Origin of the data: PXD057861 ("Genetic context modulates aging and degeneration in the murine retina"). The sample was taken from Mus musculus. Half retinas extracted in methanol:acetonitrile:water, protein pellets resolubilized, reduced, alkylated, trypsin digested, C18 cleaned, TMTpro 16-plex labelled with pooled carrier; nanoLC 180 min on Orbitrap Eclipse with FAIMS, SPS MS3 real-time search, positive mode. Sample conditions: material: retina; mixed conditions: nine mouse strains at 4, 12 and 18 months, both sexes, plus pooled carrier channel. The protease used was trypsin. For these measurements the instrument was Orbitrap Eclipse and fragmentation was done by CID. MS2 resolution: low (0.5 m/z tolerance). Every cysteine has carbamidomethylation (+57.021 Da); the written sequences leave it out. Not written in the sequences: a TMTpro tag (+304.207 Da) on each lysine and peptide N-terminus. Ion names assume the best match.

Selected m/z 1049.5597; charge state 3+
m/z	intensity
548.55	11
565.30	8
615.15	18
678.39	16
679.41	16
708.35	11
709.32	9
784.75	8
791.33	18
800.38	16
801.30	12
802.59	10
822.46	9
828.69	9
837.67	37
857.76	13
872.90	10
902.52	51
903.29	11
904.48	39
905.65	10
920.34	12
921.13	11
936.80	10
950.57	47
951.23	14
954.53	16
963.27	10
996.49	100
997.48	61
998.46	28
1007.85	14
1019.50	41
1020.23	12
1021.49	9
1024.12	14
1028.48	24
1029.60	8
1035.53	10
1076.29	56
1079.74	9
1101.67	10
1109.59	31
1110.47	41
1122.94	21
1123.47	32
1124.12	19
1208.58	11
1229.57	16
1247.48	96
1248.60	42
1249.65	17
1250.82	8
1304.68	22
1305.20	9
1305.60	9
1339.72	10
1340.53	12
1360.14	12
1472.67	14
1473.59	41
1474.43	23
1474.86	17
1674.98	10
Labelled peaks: y7 at 800.38, y9 +PV at 996.49, y10 +L at 1109.59, y16 2+ at 837.67, y18 2+ +PE at 950.57, y19 2+ +F at 1024.12, y21 2+ +PT at 1123.47, b10 at 1473.59, b13 2+ +PSG at 857.76, b15 2+ +PL at 963.27, b16 2+ +L at 1019.50, b17 2+ +L at 1076.29, b8-H2O at 1229.57, b8 or y23 2+ at 1247.48, y9 iso1 at 997.48, b10 iso1 at 1474.43
Peptide call: DFSFTPTFPEPSGPLLLPVCPLPTGR (prob. 90%)
PTMs: only the fixed ones | Formula: C141[13C]7H225N31[15N]2O40S | Calculated monoisotopic mass: 3145.6483 Da | Error: +2.9 ppm | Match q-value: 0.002 | From protein: Histone-lysine N-methyltransferase SETD1B (Setd1b, Q8CFT2) | Protein's organism: Mus musculus